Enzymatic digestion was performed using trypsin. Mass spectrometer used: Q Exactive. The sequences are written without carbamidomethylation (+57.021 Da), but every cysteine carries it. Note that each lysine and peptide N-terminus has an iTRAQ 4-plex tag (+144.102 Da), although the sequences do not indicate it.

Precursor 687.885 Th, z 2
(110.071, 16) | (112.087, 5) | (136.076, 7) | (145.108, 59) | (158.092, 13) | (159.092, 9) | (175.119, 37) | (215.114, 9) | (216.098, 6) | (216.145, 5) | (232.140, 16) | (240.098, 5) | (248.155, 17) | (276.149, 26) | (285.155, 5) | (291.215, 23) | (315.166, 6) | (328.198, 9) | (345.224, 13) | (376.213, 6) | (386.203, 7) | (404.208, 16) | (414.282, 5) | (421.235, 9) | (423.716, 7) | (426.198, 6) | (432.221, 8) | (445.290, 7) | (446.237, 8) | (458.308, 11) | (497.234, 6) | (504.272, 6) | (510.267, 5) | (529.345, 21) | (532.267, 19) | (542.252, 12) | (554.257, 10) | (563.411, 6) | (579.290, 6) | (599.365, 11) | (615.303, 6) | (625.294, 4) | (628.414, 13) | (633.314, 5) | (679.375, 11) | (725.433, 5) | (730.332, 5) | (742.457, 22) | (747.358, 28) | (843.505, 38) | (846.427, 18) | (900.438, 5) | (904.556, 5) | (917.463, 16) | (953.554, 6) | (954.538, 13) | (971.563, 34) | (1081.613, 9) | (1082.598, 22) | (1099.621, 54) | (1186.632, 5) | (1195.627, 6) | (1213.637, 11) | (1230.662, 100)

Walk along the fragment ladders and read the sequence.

A precursor at m/z 687.885 with charge 2+ means a neutral mass of 1373.755 Da.

The y series goes from the C-terminus, and its starting value is water plus a proton (19.018):
y1 175.119: +156.101 = R
y2 232.140: +57.021 = G
y3 345.224: +113.084 = L/I
y4 458.308: +113.084 = L/I
y5 529.345: +71.037 = A
y6 628.414: +99.069 = V
y7 742.457: +114.043 = N
y8 843.505: +101.048 = T
y9 971.563: +128.058 = Q
y10 1099.621: +128.058 = Q
The last y ion falls 275.14 short of MH+, which corresponds to M with the terminal +144.10

Start at 1.007 (a proton) and follow the b series from the N-terminus:
b1 276.149: +275.142 = M with the terminal +144.10
b2 404.208: +128.059 = Q
b3 532.267: +128.059 = Q
b4 633.314: +101.047 = T
b5 747.358: +114.044 = N
b6 846.427: +99.069 = V
b7 917.463: +71.036 = A

Matched peptide: MQQTNVALLGR. Calculated mass: 1373.757 Da. Telling L from I takes more than these masses.

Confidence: 99%
Matched peaks: imm R-17 (112.087); tag ion (145.108); y1-17 (158.092); y1 (175.119); y2-17 (215.114); internal TN (216.098); y2 (232.140); a1 (248.155); b1 (276.149); internal NVA (285.155); internal TNV (315.166); y3-17 (328.198); y3 (345.224); a2 (376.213); internal TNVA (386.203); b2 (404.208); y4 (458.308); a3 (504.272); y5 (529.345); b3 (532.267); b4-18 (615.303); y6 (628.414); b4 (633.314); parent-17^2 (679.375); y7-17 (725.433); b5-17 (730.332); y7 (742.457); b5 (747.358); y8 (843.505); b6 (846.427); b7-17 (900.438); b7 (917.463); y9-18 (953.554); y9-17 (954.538); y9 (971.563); y10-18 (1081.613); y10-17 (1082.598); y10 (1099.621)